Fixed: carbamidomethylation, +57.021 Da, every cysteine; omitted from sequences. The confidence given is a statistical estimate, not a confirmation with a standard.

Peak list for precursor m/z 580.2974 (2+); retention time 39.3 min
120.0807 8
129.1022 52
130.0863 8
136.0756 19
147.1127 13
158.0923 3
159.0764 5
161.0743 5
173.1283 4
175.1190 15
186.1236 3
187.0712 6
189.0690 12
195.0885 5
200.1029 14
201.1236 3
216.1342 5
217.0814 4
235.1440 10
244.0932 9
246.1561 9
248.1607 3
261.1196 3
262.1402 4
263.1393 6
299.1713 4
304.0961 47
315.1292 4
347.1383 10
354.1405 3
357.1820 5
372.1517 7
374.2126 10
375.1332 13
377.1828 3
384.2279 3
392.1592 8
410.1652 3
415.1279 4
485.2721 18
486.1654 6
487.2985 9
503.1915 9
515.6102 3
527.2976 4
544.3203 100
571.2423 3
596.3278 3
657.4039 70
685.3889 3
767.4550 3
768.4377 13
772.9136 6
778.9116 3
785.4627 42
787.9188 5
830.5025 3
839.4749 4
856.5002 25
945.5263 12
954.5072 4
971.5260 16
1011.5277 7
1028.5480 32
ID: MGDAQIGLQAR, probability 99%
Modified residues: none; Monoisotopic mass: 1158.5815 Da; Cleavages seen: 10 of 10; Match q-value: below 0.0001; Source protein: Protein RecA (recA, H9UDW4); Taxon: Fervidobacterium pennivorans; Neutral mass: 1158.580 Da
Annotation: {"158.0923": "y(1)-NH3", "159.0764": "internal-DA-CO", "161.0743": "a(2)", "175.1190": "y(1)", "187.0712": "internal-DA", "189.0690": "b(2)", "200.1029": "internal-AQ", "244.0932": "internal-GDA", "246.1561": "y(2)", "299.1713": "internal-QIG", "304.0961": "b(3)", "315.1292": "internal-DAQ", "347.1383": "a(4)", "372.1517": "internal-GDAQ", "374.2126": "y(3)", "375.1332": "b(4)", "486.1654": "b(5)-NH3", "487.2985": "y(4)", "503.1915": "b(5)", "527.2976": "y(5)-NH3", "544.3203": "y(5)", "657.4039": "y(6)", "768.4377": "y(7)-NH3", "785.4627": "y(7)", "839.4749": "y(8)-NH3", "856.5002": "y(8)", "954.5072": "y(9)-NH3", "971.5260": "y(9)", "1011.5277": "y(10)-NH3", "1028.5480": "y(10)"}

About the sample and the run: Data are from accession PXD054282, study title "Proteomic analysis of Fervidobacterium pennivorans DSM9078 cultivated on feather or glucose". This sample is of Fervidobacterium pennivorans DSM 9078 origin. Conditions of this sample: strain: DSM 9078; genome: CP003260. For digestion, trypsin was used. Tandem mass spectra were obtained on Orbitrap Exploris 480.